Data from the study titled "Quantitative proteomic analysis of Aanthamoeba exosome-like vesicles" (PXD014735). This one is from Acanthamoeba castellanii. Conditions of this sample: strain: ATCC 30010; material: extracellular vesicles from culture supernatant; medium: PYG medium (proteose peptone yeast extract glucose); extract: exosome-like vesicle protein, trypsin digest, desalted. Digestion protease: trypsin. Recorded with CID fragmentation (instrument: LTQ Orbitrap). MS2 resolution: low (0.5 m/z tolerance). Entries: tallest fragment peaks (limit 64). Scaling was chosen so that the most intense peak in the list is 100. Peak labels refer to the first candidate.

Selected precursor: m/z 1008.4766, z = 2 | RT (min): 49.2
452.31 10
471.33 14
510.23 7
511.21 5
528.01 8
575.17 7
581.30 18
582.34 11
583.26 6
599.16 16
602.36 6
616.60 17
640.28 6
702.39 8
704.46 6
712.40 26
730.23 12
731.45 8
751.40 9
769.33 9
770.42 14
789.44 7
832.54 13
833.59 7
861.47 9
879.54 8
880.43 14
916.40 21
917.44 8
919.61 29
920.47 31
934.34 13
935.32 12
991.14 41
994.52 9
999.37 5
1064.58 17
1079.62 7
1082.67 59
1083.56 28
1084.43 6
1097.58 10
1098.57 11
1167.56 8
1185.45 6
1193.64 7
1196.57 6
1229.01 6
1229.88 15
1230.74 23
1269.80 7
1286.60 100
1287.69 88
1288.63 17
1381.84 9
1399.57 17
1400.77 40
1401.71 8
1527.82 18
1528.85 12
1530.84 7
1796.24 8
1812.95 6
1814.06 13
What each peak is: 616.60 -> y6, 832.54 -> y8 +TD, 919.61 -> y9 +S, 1082.67 -> y10 +Y, 1229.88 -> y11 +F, 1286.60 -> y12 +G, 1399.57 -> y13 +L, 1527.82 -> y15 +GA, 879.54 -> y17(2+) +TE, 730.23 -> b7, 934.34 -> b9 +GF, 1097.58 -> b10 +Y, 1400.77 -> b13 +STD, 1812.95 -> b17, 1064.58 -> y10-18, 1269.80 -> y12-17, 1381.84 -> y13-18, 471.33 -> b4-18, 599.16 -> b6-18, 712.40 -> b7-18, 769.33 -> b8-18, 916.40 -> b9-18, 1079.62 -> b10-18, 1167.56 -> b11-17, 702.39 -> a7, 833.59 -> y8 isotope, 917.44 -> b9-18 isotope, 1083.56 -> y10 isotope, 1287.69 -> y12 isotope, 1401.71 -> b13 isotope, 1528.85 -> y15 isotope
Interpretation: EETEGALGFYSTDGELLGK
Probability: 99%
Monoisotopic mass: 2014.9371 Da
Precursor mass error: +0.8 ppm
Intensity explained: 65%
Backbone bonds with an ion: 10 of 18
From protein: Leucine-binding protein domain-containing protein (ACA1_279470, L8H749)
Protein positions: 34-52
Precursor neutral mass: 2014.939 Da
Specificity: one end was not made by the enzyme
Stretches of unproven order: T3-E4, G5-A6, T12-D13, G14-L17, G18-K19